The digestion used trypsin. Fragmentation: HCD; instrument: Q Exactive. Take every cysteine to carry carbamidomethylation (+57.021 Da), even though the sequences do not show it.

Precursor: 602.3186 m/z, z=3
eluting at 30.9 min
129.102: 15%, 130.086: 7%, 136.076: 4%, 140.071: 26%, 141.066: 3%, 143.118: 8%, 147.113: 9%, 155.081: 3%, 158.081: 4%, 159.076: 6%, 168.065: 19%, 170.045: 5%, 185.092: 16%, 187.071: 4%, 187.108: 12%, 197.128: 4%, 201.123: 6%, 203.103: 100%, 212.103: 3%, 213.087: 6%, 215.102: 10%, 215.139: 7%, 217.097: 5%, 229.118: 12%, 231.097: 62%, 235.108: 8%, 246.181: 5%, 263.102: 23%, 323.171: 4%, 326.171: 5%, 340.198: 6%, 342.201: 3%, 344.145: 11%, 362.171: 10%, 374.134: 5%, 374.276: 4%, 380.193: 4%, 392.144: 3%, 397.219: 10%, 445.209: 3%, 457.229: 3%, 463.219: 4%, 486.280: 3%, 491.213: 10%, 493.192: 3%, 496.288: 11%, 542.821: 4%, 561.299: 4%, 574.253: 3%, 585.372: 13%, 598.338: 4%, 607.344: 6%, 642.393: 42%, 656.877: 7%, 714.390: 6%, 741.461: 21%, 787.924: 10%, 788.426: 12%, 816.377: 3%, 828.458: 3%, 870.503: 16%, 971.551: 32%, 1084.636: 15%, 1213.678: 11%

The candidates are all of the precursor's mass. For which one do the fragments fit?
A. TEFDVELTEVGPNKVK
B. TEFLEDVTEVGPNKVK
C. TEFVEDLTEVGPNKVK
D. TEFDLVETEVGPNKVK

It's A: TEFDVELTEVGPNKVK.

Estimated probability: 0.99
Peak labels: 203.103 (a2), 231.097 (b2), 642.393 (y6), 971.551 (y9), 263.102 (internal FD), 741.461 (y7), 870.503 (y8), 1084.636 (y10), 129.102 (y1-H2O), 585.372 (y5), 229.118 (internal VE), 788.426 (y14^2+i), 187.108 (internal DV-CO), 344.145 (internal DVE), 1213.678 (y11), 491.213 (internal EFDV), 362.171 (internal FDV), 787.924 (y14^2), 397.219 (internal GPNK), 215.102 (internal DV), 147.113 (y1), 235.108 (internal FD-CO), 215.139 (internal LT), 656.877 (y12^2), 130.086 (y1-NH3), 714.390 (y13^2), 340.198 (internal PNK), 607.344 (y11^2), 201.123 (internal VE-CO), 213.087 (b2-H2O), 246.181 (y2), 374.134 (internal EFD-H2O), 542.821 (y10^2), 197.128 (internal LT-H2O), 374.276 (y3), 598.338 (y11-H2O^2), 493.192 (b4), 342.201 (internal VEL), 392.144 (internal EFD), 155.081 (internal GP), 457.229 (internal DVEL), 212.103 (internal PN), 486.280 (y9^2), 816.377 (b7-H2O), 574.253 (b5-H2O)